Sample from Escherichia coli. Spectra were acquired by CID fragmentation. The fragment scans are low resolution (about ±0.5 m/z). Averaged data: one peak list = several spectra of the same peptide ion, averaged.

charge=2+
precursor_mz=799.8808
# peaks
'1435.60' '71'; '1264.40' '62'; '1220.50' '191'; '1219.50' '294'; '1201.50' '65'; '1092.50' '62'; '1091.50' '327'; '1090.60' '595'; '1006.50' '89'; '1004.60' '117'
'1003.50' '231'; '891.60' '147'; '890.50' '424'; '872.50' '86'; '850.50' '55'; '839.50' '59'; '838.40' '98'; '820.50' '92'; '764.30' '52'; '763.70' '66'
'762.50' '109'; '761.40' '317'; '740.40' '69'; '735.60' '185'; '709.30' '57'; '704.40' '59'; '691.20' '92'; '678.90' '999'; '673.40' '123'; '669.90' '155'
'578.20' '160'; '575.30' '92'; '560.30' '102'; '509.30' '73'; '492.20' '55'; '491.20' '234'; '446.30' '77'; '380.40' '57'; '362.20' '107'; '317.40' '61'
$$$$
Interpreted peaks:
m/z 317.40: y3
m/z 362.20: b3-H2O
m/z 380.40: b3
m/z 446.30: y4
m/z 491.20: b4-H2O
m/z 509.30: b4
m/z 575.30: y5
m/z 578.20: b5-H2O
m/z 669.90: y12-H2O²⁺
m/z 678.90: y12²⁺
m/z 704.40: y6
m/z 709.30: b6
m/z 735.60: y13²⁺
m/z 761.40: y7
m/z 762.50: y7+i
m/z 820.50: b7-H2O
m/z 838.40: b7
m/z 839.50: b7+i
m/z 872.50: y8-H2O
m/z 890.50: y8
m/z 891.60: y8+i
m/z 1003.50: y9
m/z 1004.60: y9+i
m/z 1006.50: b9-H2O
m/z 1090.60: y10
m/z 1091.50: y10+i
m/z 1201.50: y11-H2O
m/z 1219.50: y11
m/z 1220.50: y11+i
m/z 1264.40: b11-H2O
m/z 1435.60: b13-NH3
Proposed peptide: EIHESIEGEEEGLK (99%)
PTMs: none
Chemical formula: C67H107N17O28
Theoretical neutral mass: 1597.7471 Da
Matched intensity: 89%
Source protein: UPF0053 inner membrane protein YgdQ (ygdQ, P67127)
Residues: 106-119